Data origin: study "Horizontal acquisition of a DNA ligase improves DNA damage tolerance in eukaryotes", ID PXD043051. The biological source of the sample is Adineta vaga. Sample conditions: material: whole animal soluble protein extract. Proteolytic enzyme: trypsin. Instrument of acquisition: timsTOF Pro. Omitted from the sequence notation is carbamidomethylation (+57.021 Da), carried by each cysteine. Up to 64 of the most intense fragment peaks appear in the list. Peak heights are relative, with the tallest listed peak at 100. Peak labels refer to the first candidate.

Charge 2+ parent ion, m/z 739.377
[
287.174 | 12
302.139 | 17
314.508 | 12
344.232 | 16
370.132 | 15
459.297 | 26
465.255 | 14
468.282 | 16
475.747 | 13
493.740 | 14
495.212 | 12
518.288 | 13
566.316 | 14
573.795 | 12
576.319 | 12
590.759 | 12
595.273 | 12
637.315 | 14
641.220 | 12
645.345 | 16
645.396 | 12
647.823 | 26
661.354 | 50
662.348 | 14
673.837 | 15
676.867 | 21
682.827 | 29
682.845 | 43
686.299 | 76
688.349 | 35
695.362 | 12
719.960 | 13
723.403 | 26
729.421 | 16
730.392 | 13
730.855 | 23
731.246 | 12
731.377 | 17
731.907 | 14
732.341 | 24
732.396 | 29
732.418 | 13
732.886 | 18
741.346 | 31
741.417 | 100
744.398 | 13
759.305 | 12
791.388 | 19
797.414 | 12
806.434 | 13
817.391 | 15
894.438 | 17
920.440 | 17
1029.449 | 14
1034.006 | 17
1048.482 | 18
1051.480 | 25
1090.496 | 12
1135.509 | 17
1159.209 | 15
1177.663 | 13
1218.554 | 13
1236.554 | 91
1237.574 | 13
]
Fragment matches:
mz,ion
459.30,y4
661.35,y6
1048.48,y9
1135.51,y10
1236.55,y11
682.83,y12 2+
688.35,b6
817.39,b7
1090.50,b10
1218.55,y11-H2O
673.84,y12-H2O 2+
730.86,parent-NH3 2+
Peptide: LKTSEEESN(deam)ALQK, 0.85; LKTSEEESNALQ(deam)K, 0.10
The site of the modification is ambiguous.
Chemical formula: C61H104N16O26
Calculated monoisotopic mass: 1476.7308 Da
Explained intensity: 26%
Bond coverage: 8 of 12
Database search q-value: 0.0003
Precursor neutral mass: 1476.739 Da